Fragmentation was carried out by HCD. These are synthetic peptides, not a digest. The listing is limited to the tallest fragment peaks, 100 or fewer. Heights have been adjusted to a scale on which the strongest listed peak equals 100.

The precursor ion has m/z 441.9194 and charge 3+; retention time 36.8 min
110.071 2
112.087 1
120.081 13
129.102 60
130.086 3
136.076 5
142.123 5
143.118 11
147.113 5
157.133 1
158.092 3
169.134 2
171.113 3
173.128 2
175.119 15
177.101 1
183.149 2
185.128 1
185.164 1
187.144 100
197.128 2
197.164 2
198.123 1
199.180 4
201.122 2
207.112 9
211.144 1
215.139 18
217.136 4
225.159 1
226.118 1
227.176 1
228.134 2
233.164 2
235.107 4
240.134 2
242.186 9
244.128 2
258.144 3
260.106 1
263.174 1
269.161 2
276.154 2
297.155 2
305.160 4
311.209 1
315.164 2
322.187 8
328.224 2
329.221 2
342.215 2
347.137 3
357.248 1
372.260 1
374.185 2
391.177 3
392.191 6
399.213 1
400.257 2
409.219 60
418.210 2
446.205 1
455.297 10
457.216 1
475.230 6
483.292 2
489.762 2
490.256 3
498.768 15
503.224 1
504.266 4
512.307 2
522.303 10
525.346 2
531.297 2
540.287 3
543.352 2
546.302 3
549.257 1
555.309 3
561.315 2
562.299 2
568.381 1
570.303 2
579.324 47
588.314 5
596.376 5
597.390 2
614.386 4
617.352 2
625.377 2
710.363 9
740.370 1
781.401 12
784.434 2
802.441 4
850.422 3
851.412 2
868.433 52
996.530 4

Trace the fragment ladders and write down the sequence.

The precursor's neutral mass is 1322.736 Da, given m/z 441.9194 and charge 3+.

In the y series, reading runs from the C-terminus and begins at water plus a proton (19.018):
y1 175.119: +156.101 = R
y2 322.187: +147.068 = F
y3 409.219: +87.032 = S
y4 522.303: +113.084 = L/I
y5 579.324: +57.021 = G
y6 710.363: +131.039 = M
y7 781.401: +71.038 = A
y8 868.433: +87.032 = S
y9 996.530: +128.097 = K
The whole peptide (MH+) lies 327.21 above the last y ion, matching a gap that this step does not resolve

From the N-terminus, the b series, with one proton (1.007) as its origin:
b2 215.139: +214.132 = possibly L/I + T
b3 328.224: +113.085 = L/I
b5 543.352: +215.128 = possibly K + S
b6 614.386: +71.034 = A
b8 802.441: +188.055 = possibly G + M

Reading, N- to C-terminus: {214.132}LKSAMGLSFR (unresolved stretches are given as masses). Read L as L or I.

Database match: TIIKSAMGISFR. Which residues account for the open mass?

TI weighs 214.132, for the gap of 214.132.
Whole peptide: calculated 1322.738 Da, measured 1322.736.

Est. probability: 99%
Interpreted peaks: imm R-NH3 (112.09); imm F (120.08); int. GI-CO (143.12); y1-NH3 (158.09); int. GI (171.11); int. IS-CO (173.13); y1 (175.12); a2 (187.14); b2-H2O (197.13); int. II-CO (199.18); int. IS (201.12); int. SF-CO (207.11); b2 (215.14); int. II (227.18); int. SF (235.11); int. GIS-H2O (240.13); int. IK (242.19); int. GIS (258.14); int. AMG (260.11); b5-H2O++ (263.17); y2-NH3 (305.16); y2 (322.19); b3 (328.22); int. SAMG (347.14); y3-NH3 (392.19); int. IKSA (400.26); y3 (409.22); int. KSAM (418.21); y9-H2O++ (489.76); y9-NH3++ (490.26); y9++ (498.77); y4 (522.30); b5 (543.35); y10-H2O++ (546.30); y10++ (555.31); y5-H2O (561.32); y5-NH3 (562.30); y5 (579.32); b6-H2O (596.38); b6 (614.39); y6 (710.36); y7 (781.40); b8-H2O (784.43); b8 (802.44); y8-H2O (850.42); y8-NH3 (851.41); y8 (868.43); y9 (996.53)